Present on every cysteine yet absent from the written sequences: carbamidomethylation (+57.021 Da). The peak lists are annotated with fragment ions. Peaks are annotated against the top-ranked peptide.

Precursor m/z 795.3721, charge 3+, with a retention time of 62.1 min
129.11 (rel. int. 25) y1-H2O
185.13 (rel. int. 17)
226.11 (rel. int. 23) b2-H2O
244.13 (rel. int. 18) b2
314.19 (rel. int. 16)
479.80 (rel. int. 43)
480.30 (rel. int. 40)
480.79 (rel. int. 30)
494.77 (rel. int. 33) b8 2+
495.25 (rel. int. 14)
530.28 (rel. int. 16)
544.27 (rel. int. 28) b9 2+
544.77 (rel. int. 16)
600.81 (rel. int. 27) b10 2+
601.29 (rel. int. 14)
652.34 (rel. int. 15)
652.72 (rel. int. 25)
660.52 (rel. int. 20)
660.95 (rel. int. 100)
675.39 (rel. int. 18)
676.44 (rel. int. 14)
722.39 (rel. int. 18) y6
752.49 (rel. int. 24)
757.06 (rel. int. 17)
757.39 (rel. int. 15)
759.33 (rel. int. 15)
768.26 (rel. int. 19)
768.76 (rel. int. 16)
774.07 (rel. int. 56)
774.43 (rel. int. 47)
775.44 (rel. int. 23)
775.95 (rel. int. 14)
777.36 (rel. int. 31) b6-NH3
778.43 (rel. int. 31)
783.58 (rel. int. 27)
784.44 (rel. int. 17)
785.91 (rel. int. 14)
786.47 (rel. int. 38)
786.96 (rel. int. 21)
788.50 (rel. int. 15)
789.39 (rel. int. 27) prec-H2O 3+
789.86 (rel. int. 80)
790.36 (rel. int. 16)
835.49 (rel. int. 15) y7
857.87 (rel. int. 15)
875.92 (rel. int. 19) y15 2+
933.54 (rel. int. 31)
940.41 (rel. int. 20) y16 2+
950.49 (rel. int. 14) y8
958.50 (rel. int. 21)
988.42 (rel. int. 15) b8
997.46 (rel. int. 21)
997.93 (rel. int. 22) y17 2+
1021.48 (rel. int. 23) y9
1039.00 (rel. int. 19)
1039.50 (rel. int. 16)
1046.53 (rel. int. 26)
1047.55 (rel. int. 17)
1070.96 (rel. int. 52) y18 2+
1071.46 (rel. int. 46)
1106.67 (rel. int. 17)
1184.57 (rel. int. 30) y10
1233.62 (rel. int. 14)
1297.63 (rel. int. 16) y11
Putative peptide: DKFNECGHVLYADIKM(+15.99)ENGK - almost certain, 99%
PTMs: oxidation on M16 | Elemental formula: C102H158N28O34S2 | Calculated monoisotopic mass: 2383.0937 Da | Error: +0.3 ppm | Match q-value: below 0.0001 | Precursor neutral mass: 2383.094 Da | Residues whose order the peaks leave open: D1-K2, C6-H8, K15-K20

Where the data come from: organism=Homo sapiens. The peptides result from digestion with trypsin. Acquisition details: instrument Orbitrap Fusion Lumos, fragmentation HCD. MS2 resolution: low (0.5 m/z tolerance).